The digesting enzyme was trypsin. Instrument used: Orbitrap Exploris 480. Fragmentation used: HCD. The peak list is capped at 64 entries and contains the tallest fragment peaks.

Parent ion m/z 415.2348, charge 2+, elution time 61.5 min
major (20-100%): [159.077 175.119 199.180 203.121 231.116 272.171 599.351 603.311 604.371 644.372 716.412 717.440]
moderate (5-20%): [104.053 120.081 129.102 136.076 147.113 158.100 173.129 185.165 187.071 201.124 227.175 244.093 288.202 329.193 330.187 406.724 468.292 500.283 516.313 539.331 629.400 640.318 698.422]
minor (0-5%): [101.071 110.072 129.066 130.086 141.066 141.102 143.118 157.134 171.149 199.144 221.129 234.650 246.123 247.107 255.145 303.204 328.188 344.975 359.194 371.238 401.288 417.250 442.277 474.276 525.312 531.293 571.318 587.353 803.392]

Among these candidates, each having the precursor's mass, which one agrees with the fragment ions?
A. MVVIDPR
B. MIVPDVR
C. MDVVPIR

A, peptide MVVIDPR. Looking at matched b and y ions, we get 7 for A, 2 for B and 3 for C.

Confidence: very high
Matched peaks: 104.053 = immonium M, 175.119 = y1+, 203.121 = a2+, 231.116 = b2+, 255.145 = y2-NH3+, 272.171 = y2+, 328.188 = internal VID, 330.187 = b3+, 406.724 = precursor-NH3++, 500.283 = y4+, 599.351 = y5+, 698.422 = y6+